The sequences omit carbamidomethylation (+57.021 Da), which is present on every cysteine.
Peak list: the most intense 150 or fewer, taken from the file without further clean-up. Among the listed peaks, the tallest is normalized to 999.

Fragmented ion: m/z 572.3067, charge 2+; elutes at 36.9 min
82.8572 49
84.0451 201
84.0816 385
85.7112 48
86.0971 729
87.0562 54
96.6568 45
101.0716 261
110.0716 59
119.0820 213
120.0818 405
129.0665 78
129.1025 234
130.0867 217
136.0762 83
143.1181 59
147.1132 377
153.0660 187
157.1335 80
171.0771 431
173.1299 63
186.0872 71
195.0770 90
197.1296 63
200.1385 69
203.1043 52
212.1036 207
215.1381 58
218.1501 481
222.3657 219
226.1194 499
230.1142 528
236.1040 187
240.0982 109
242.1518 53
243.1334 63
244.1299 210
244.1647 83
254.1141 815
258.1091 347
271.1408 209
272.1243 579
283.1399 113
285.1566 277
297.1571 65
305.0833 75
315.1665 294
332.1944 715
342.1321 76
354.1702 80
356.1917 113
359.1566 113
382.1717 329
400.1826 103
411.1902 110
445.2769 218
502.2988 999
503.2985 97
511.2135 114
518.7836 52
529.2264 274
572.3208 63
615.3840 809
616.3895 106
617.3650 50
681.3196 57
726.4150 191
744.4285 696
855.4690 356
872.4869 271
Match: [+27.9949]-AATQELGLNAK
Estimated confidence: very likely
Other candidates: none
Calculated mass: 1142.5932 Da
Precursor error: +5.0 ppm
Intensity explained: 77%
Cleavages seen: 9 of 10
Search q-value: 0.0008
Protein: ATP citrate synthase (acl2, A0A8S8ZNP2)
Species: Sordaria macrospora
Order taken from the database: A1-A2
Peak labels:
imm E-H2O	84.0451
imm K-NH3	84.0816
imm L/I	86.0971
imm N	87.0562
imm Q	101.0716
y1-H2O	129.1025
y1-NH3	130.0867
y1	147.1132
b2-H2O	153.0660
b2	171.0771
internal NA	186.0872
y2-H2O	200.1385
internal TQ-H2O	212.1036
internal EL-CO	215.1381
y2	218.1501
internal TQ	230.1142
internal QE-H2O	240.0982
internal EL	243.1334
a3	244.1299
b3-H2O	254.1141
internal QE	258.1091
b3	272.1243
internal GLN	285.1566
y3-NH3	315.1665
y3	332.1944
internal GLNA	356.1917
internal TQE	359.1566
b4-H2O	382.1717
b4	400.1826
y4	445.2769
y5	502.2988
y5 M+1	503.2985
b5-H2O	511.2135
b5	529.2264
y6	615.3840
y6 M+1	616.3895
b7-H2O	681.3196
y7-H2O	726.4150
y7	744.4285
y8	872.4869

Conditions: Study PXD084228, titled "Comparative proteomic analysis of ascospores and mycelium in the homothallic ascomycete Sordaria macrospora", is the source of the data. The biological material was derived from Sordaria macrospora. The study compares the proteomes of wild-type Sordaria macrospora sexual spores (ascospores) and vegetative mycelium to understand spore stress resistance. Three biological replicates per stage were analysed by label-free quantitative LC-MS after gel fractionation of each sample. Sample conditions: genotype: wild type; medium: SWG medium. Protease for the digest: trypsin. Spectra were acquired by HCD fragmentation; the instrument was Q Exactive HF.